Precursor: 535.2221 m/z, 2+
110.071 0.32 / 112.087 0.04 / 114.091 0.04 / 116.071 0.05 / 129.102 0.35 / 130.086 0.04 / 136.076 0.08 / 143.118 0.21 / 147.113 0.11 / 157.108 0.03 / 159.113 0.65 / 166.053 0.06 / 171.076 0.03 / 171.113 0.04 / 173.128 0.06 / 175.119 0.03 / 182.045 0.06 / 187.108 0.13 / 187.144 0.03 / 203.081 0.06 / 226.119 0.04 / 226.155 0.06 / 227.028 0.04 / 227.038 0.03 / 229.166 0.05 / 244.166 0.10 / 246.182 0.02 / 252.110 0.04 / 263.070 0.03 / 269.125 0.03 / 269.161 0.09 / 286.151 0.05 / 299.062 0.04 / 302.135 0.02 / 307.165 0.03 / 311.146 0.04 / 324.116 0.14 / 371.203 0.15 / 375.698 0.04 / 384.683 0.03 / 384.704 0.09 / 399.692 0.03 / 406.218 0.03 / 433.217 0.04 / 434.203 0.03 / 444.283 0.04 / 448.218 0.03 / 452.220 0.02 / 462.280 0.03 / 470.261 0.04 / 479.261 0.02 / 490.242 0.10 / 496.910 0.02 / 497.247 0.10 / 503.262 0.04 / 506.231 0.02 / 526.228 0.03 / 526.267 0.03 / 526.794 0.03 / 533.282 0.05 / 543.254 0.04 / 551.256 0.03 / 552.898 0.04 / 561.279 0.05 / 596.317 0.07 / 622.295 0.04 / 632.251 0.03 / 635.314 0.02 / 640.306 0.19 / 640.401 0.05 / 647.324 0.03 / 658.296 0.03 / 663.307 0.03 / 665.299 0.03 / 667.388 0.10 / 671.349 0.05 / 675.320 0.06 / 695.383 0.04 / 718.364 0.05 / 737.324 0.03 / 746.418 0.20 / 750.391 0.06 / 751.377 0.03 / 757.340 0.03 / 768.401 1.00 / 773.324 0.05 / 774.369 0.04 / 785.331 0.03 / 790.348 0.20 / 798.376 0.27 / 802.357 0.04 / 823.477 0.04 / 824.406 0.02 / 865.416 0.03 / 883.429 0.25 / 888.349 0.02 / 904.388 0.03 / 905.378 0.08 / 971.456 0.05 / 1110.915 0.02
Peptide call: REFGANDNM[Oxidation], probability 0.90
Modified residues: oxidation on M9
Monoisotopic mass: 1068.4295 Da
Error: +0.2 ppm
Share of listed intensity explained: 11%
Cleavages seen: 7 of 8
Species: Homo sapiens
Precursor neutral mass: 1068.430 Da
Order not shown by the fragments: R1-E2
Ion assignments: 790.35: b7 | 490.24: b4 | 166.05: y1 | 675.32: b6 | 773.32: b7-NH3 | 561.28: b5 | 533.28: a5 | 286.15: b2 | 433.22: b3 | 112.09: Imm-R-NH3 | 269.13: b2-NH3 | 904.39: b8 | 263.07: y2-NH3 | 647.32: a6 | 658.30: b6-NH3
Likely also present: GLNEHNHHL, charge 2, m/z 535.76; its peaks: 171.11: b2 | 269.16: y2 | 406.22: y3 | 551.26: b5 | 665.30: b6 | 802.36: b7

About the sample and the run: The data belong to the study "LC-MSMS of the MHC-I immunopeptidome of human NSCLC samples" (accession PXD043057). This sample is of Homo sapiens origin. The sample: material: lung tumor tissue; clinical group: non-small cell lung carcinoma; extract: MHC class I immunoprecipitation (W6/32), eluted peptides. Data were acquired on peptides that had not been treated with a protease. Acquisition instrument: orbitrap.